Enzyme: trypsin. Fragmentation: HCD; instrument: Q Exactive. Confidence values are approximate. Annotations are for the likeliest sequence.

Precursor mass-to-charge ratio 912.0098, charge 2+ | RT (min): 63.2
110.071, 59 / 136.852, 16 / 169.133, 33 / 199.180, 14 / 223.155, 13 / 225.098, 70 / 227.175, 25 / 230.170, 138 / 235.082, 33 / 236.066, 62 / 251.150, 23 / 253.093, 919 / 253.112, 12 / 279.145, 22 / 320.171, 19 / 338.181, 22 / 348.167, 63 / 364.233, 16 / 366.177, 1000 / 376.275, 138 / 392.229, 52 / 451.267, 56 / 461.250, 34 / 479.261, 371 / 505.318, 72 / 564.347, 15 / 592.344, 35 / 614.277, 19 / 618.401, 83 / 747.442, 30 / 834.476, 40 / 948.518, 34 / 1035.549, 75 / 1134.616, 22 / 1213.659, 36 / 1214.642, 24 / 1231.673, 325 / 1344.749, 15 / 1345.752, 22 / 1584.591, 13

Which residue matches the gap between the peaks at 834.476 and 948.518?
The residue matching the gap of 114.042 is asparagine (N), residue mass 114.043.

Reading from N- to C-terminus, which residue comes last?
The residue is lysine (K).

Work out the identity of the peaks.
110.07 Imm-H | 199.18 internal-LL-CO | 223.16 internal-HL-CO | 225.10 a2 | 227.18 internal-LL | 230.17 cleaved tag | 235.08 b2-H2O | 251.15 internal-HL | 253.09 b2 | 338.18 a3 | 348.17 b3-H2O | 364.23 internal-HLL | 366.18 b3 | 376.28 y1 | 451.27 a4 | 461.25 b4-H2O | 479.26 b4 | 505.32 y2 | 564.35 a5 | 592.34 b5 | 614.28 internal-PVSNSE | 618.40 y3 | 747.44 y4 | 834.48 y5 | 948.52 y6 | 1035.55 y7 | 1134.62 y8 | 1213.66 y9-H2O | 1214.64 y9-NH3 | 1231.67 y9 | 1344.75 y10 | 1345.75 y10 iso1

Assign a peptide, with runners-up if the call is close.
DHLLIPVSNSELEK[TMT6plex] (99%)

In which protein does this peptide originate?
Dimethylarginine dimethylaminohydrolase 1 (DDAH1, G1SNI4), residues 305 to 318.

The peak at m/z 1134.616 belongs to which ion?
m/z 1134.616, ion y8, the last 8 residues (VSNSELEK), charge 1+.

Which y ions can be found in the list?
y1, y2, y3, y4, y5, y6, y7, y8, y9 and y10.

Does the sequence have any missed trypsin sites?
Count: 0.